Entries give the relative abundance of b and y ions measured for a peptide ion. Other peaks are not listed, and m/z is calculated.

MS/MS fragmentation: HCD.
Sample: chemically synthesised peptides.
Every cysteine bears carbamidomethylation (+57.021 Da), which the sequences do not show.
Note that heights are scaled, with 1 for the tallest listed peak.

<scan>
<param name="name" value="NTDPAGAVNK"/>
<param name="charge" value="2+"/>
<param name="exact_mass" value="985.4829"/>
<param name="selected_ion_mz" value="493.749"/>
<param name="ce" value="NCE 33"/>
<moz>147.113 216.098 261.156 328.690 331.125 360.224 431.261 436.727 488.283 559.320 656.373 771.400</moz>
<relInt>0.169 0.273 0.164 0.319 0.170 0.113 0.062 0.026 0.212 0.160 1.000 0.192</relInt>
<ann>"y1+" "b2+" "y2+" "y7++" "b3+" "y3+" "y4+" "y9++" "y5+" "y6+" "y7+" "y8+"</ann>
</scan>

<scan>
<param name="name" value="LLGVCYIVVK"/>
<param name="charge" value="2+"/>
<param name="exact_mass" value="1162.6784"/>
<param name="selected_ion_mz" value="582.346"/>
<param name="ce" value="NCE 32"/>
<moz>147.113 227.175 246.181 284.197 345.250 383.265 391.217 440.752 458.334 469.262 525.804 543.296 621.397 706.359 781.428 819.443 880.496 918.512 937.518 1050.602</moz>
<relInt>0.074 0.253 0.069 0.164 0.128 0.013 0.052 0.033 0.063 0.007 0.054 0.003 0.097 0.025 0.376 0.008 0.077 0.003 1.000 0.101</relInt>
<ann>"y1+" "b2+" "y2+" "b3+" "y3+" "b4+" "y6++" "y7++" "y4+" "y8++" "y9++" "b5+" "y5+" "b6+" "y6+" "b7+" "y7+" "b8+" "y8+" "y9+"</ann>
</scan>

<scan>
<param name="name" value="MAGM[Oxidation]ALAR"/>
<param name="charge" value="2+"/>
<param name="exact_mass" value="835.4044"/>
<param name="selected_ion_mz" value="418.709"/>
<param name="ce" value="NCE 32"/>
<moz>175.119 203.085 246.156 260.106 289.160 317.671 353.189 359.240 407.142 430.277 577.313 634.334 705.371</moz>
<relInt>0.437 0.441 0.280 0.293 0.089 0.054 0.030 0.328 0.030 1.000 0.172 0.919 0.730</relInt>
<ann>"y1+" "b2+" "y2+" "b3+" "y5++" "y6++" "y7++" "y3+" "b4+" "y4+" "y5+" "y6+" "y7+"</ann>
</scan>

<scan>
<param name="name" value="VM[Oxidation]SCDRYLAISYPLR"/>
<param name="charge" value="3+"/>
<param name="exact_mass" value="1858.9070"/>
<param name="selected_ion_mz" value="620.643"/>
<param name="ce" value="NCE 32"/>
<moz>175.119 193.132 247.111 274.663 288.203 334.143 374.721 383.155 385.256 464.686 521.228 548.313 548.319 556.747 626.364 635.351 656.805 683.878 748.435 763.893 765.302 807.409 819.472 880.927 928.365 932.556 1041.449 1095.620 1112.486 1225.570 1312.602</moz>
<relInt>0.103 0.017 0.106 0.009 0.010 0.016 0.008 0.028 0.183 0.075 0.047 0.129 0.129 0.043 0.082 0.559 0.004 0.041 0.192 0.098 0.025 1.000 0.226 0.208 0.049 0.031 0.025 0.016 0.092 0.010 0.006</relInt>
<ann>"y1+" "y3++" "b2+" "y4++" "y2+" "b3+" "y6++" "b6++" "y3+" "b7++" "b8++" "y9++" "y4+" "b9++" "y10++" "y5+" "b11++" "y11++" "y6+" "y12++" "b6+" "y13++" "y7+" "y14++" "b7+" "y8+" "b8+" "y9+" "b9+" "b10+" "b11+"</ann>
</scan>

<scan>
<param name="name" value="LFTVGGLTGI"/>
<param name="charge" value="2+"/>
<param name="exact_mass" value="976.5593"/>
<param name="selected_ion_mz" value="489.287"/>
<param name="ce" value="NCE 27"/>
<moz>132.102 189.123 261.160 290.171 362.207 517.298 575.319</moz>
<relInt>0.813 1.000 0.406 0.563 0.199 0.161 0.111</relInt>
<ann>"y1+" "y2+" "b2+" "y3+" "b3+" "y6+" "b6+"</ann>
</scan>

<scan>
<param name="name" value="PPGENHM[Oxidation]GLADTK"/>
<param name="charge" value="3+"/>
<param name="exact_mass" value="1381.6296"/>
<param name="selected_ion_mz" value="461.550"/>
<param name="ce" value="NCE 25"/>
<moz>147.113 195.113 248.160 316.643 363.187 376.186 381.177 390.161 418.671 434.225 444.716 475.213 495.220 501.737 510.732 568.245 594.769 604.330 618.769 632.279 643.296 751.365 779.314</moz>
<relInt>0.058 0.013 0.731 0.101 0.010 0.025 0.023 0.096 0.051 0.044 0.015 0.068 0.036 0.019 0.063 1.000 0.050 0.110 0.019 0.078 0.394 0.045 0.007</relInt>
<ann>"y1+" "b2+" "y2+" "b6++" "y3+" "y7++" "b4+" "b7++" "b8++" "y4+" "y8++" "b9++" "b5+" "y9++" "b10++" "b11++" "y11++" "y6+" "b12++" "b6+" "y12++" "y7+" "b7+"</ann>
</scan>

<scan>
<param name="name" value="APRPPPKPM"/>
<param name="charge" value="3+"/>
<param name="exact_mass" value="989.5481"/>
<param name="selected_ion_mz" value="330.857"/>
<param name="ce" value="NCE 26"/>
<moz>150.058 163.103 169.097 211.629 247.111 260.156 325.198 333.686 375.206 411.736 421.256 422.251 460.263 472.259 569.312 666.364 744.452</moz>
<relInt>0.012 0.056 0.013 0.097 1.000 0.008 0.147 0.043 0.044 0.104 0.033 0.104 0.750 0.192 0.090 0.124 0.012</relInt>
<ann>"y1+" "b3++" "b2+" "b4++" "y2+" "b5++" "b3+" "y6++" "y3+" "y7++" "b8++" "b4+" "y8++" "y4+" "y5+" "y6+" "b7+"</ann>
</scan>